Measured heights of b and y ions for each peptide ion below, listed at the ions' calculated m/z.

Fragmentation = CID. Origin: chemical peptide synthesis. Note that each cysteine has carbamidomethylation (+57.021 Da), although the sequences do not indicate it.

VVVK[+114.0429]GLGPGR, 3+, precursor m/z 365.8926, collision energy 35
[
165.100: 4% (y3 2+)
193.611: 5% (y4 2+)
199.144: 23% (b2)
232.140: 2% (y2)
270.679: 5% (b4 2+)
278.664: 1% (y6 2+)
298.213: 3% (b3)
299.190: 1% (b5 2+)
329.193: 13% (y3)
355.732: 21% (b6 2+)
384.242: 7% (b7 2+)
386.215: 23% (y4)
399.733: 11% (y7 2+)
449.267: 100% (y8 2+)
499.299: 10% (y5)
540.350: 1% (b4)
556.320: 4% (y6)
710.456: 2% (b6)
]

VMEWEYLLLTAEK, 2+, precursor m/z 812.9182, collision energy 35
[
231.116: 1% (b2)
276.155: 5% (y2)
347.193: 23% (y3)
360.159: 14% (b3)
448.240: 100% (y4)
540.303: 3% (y9 2+)
546.238: 13% (b4)
561.324: 71% (y5)
633.342: 5% (y10 2+)
674.408: 67% (y6)
675.281: 63% (b5)
697.864: 18% (y11 2+)
763.384: 8% (y12 2+)
787.492: 43% (y7)
838.344: 21% (b6)
950.556: 71% (y8)
951.428: 68% (b7)
1064.512: 47% (b8)
1079.598: 53% (y9)
1177.596: 77% (b9)
1265.678: 48% (y10)
1278.644: 17% (b10)
1394.720: 43% (y11)
1478.724: 5% (b12)
1525.761: 2% (y12)
]

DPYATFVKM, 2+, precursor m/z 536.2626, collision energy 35
[
213.087: 10% (b2)
262.649: 2% (y4 2+)
278.153: 38% (y2)
313.173: 2% (y5 2+)
348.691: 1% (y6 2+)
376.150: 30% (b3)
377.222: 15% (y3)
430.223: 35% (y7 2+)
447.187: 48% (b4)
461.737: 43% (b8 2+)
478.749: 29% (y8 2+)
524.290: 32% (y4)
548.235: 16% (b5)
625.338: 66% (y5)
695.304: 12% (b6)
696.375: 50% (y6)
794.372: 100% (b7)
859.438: 29% (y7)
922.467: 26% (b8)
]

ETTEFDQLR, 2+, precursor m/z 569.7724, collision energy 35
[
175.119: 16% (y1)
231.098: 11% (b2)
288.203: 26% (y2)
332.145: 2% (b3)
404.203: 3% (y6 2+)
416.262: 24% (y3)
454.727: 23% (y7 2+)
461.188: 7% (b4)
505.251: 3% (y8 2+)
531.289: 87% (y4)
608.256: 4% (b5)
678.357: 100% (y5)
723.283: 4% (b6)
807.400: 20% (y6)
851.342: 2% (b7)
908.447: 18% (y7)
964.426: 4% (b8)
]

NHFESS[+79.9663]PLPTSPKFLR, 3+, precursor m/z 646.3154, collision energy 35
[
252.109: 15% (b2)
288.203: 6% (y2)
308.130: 4% (b5 2+)
330.713: 4% (y5 2+)
374.229: 9% (y6 2+)
391.629: 3% (b6 2+)
399.178: 7% (b3)
424.753: 18% (y7 2+)
435.271: 4% (y3)
440.155: 3% (b7 2+)
473.279: 100% (y8 2+)
496.697: 3% (b8 2+)
528.220: 13% (b4)
529.821: 4% (y9 2+)
545.224: 3% (b9 2+)
563.366: 6% (y4)
578.348: 54% (y10 2+)
595.748: 10% (b10 2+)
639.264: 1% (b11 2+)
660.419: 12% (y5)
661.847: 7% (y11 2+)
705.363: 10% (y12 2+)
747.451: 15% (y6)
751.837: 3% (b13 2+)
769.884: 6% (y13 2+)
782.250: 3% (b6)
825.372: 1% (b14 2+)
843.419: 51% (y14 2+)
848.499: 7% (y7)
879.303: 1% (b7)
881.914: 3% (b15 2+)
945.552: 30% (y8)
992.387: 13% (b8)
]

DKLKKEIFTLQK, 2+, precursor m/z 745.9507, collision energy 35
[
244.129: 4% (b2)
275.171: 5% (y2)
357.213: 17% (b3)
371.727: 2% (b6 2+)
375.231: 1% (y6 2+)
388.255: 9% (y3)
428.269: 1% (b7 2+)
485.308: 10% (b4)
489.303: 12% (y4)
501.803: 4% (b8 2+)
503.800: 2% (y8 2+)
552.327: 3% (b9 2+)
567.848: 4% (y9 2+)
608.869: 7% (b10 2+)
613.403: 10% (b5)
624.390: 27% (y10 2+)
636.372: 19% (y5)
672.898: 26% (b11 2+)
688.437: 100% (y11 2+)
749.456: 2% (y6)
855.530: 14% (b7)
878.498: 34% (y7)
1002.598: 16% (b8)
1006.593: 51% (y8)
1103.646: 8% (b9)
1134.688: 24% (y9)
1216.730: 16% (b10)
1247.772: 10% (y10)
1344.789: 5% (b11)
]

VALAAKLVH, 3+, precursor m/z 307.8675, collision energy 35
[
156.077: 4% (y1)
171.113: 10% (b2)
184.618: 3% (y3 2+)
284.197: 2% (b3)
319.703: 6% (y6 2+)
368.229: 2% (y3)
376.245: 100% (y7 2+)
411.763: 99% (y8 2+)
567.361: 2% (y5)
]

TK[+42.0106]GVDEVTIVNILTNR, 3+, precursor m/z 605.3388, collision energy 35
[
175.119: 2% (y1)
195.608: 1% (y3 2+)
214.629: 5% (b4 2+)
272.160: 10% (b2)
289.162: 12% (y2)
308.692: 2% (y5 2+)
329.182: 3% (b3)
365.714: 3% (y6 2+)
386.198: 3% (b7 2+)
390.210: 80% (y3)
415.248: 6% (y7 2+)
428.250: 14% (b4)
436.722: 8% (b8 2+)
471.790: 8% (y8 2+)
493.264: 24% (b9 2+)
503.294: 63% (y4)
522.314: 12% (y9 2+)
543.277: 91% (b5)
599.819: 20% (b11 2+)
616.378: 15% (y5)
636.370: 3% (y11 2+)
656.361: 95% (b12 2+)
672.320: 12% (b6)
693.883: 4% (y12 2+)
712.903: 100% (b13 2+)
730.421: 49% (y6)
743.417: 2% (y13 2+)
763.427: 43% (b14 2+)
771.388: 18% (b7)
771.928: 8% (y14 2+)
829.489: 26% (y7)
872.436: 11% (b8)
942.573: 7% (y8)
985.520: 22% (b9)
1043.621: 4% (y9)
1084.589: 6% (b10)
1198.631: 8% (b11)
1311.715: 3% (b12)
]

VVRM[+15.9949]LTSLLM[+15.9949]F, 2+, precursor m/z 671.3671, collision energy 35
[
313.122: 34% (y2)
355.245: 4% (b3)
426.206: 20% (y3)
458.768: 3% (b8 2+)
502.281: 2% (b4)
515.310: 13% (b9 2+)
539.290: 29% (y4)
572.299: 4% (y9 2+)
588.828: 100% (b10 2+)
615.365: 15% (b5)
621.833: 4% (y10 2+)
626.322: 19% (y5)
716.412: 28% (b6)
727.370: 8% (y6)
803.444: 14% (b7)
840.454: 2% (y7)
916.528: 40% (b8)
987.489: 4% (y8)
1029.613: 75% (b9)
1143.590: 3% (y9)
1176.648: 3% (b10)
]

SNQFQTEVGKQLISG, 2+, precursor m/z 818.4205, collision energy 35
[
276.155: 2% (y3)
330.141: 2% (b3)
477.209: 2% (b4)
517.298: 2% (y5)
580.320: 1% (y11 2+)
605.268: 5% (b5)
624.304: 8% (b11 2+)
645.393: 5% (y6)
653.854: 1% (y12 2+)
680.846: 37% (b12 2+)
702.414: 17% (y7)
706.315: 7% (b6)
717.883: 5% (y13 2+)
737.388: 100% (b13 2+)
774.904: 2% (y14 2+)
780.904: 20% (b14 2+)
801.483: 10% (y8)
835.358: 4% (b7)
930.525: 3% (y9)
934.427: 11% (b8)
991.448: 3% (b9)
1031.573: 6% (y10)
1119.543: 4% (b10)
1159.632: 3% (y11)
1247.601: 5% (b11)
1306.700: 1% (y12)
1360.686: 10% (b12)
]